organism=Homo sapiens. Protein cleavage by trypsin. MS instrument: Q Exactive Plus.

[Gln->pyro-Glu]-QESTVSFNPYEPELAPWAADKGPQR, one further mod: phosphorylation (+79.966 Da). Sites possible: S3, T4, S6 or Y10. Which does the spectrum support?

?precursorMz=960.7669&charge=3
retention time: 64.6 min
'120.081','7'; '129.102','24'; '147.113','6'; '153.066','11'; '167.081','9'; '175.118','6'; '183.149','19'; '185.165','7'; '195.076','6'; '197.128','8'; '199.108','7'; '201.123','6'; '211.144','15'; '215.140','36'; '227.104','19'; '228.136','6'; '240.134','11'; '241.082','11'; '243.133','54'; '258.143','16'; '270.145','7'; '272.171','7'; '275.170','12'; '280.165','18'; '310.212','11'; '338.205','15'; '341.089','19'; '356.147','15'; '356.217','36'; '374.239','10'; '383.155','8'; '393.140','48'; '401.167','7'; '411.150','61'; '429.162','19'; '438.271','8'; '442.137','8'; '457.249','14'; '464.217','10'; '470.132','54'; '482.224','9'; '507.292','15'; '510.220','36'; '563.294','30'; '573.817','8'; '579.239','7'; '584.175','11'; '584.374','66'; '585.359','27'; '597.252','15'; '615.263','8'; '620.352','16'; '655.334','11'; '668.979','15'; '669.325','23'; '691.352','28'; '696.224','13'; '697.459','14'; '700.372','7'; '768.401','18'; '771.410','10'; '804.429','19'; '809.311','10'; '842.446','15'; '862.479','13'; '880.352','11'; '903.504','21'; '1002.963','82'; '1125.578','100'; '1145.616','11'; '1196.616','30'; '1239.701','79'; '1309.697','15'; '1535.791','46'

The modification is on Y10: [Gln->pyro-Glu]-QESTVSFNPY[Phospho]EPELAPWAADKGPQR. A modification at Y10 accounts for b6 at 615.263 and y17 2+ at 1002.963, whereas one at S6 does not. b4 at 429.162, b6 at 615.263 and y17 2+ at 1002.963 will fit Y10 but will not fit T4. The ions b4 at 429.162, b6 at 615.263 and y17 2+ at 1002.963 fit Y10 and not S3.

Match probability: 99%
Peaks accounted for: immonium F = 120.081; y1 = 175.118; b2 = 241.082; int(EPE) = 356.147; a4 = 401.167; b4-H2O = 411.150; b4 = 429.162; y4 = 457.249; int(PY[Phospho]E) = 470.132; b5-H2O = 510.220; y10 2+ = 563.294; int(NPY[Phospho]E) = 584.175; b6-H2O = 597.252; b6 = 615.263; int(PY[Phospho]EPE) = 696.224; y6 = 700.372; y14 2+ = 768.401; y7 = 771.410; int(PY[Phospho]EPEL) = 809.311; y8 = 842.446; y17 2+ = 1002.963; y10 = 1125.578; y11 = 1196.616; y12 = 1309.697; y14 = 1535.791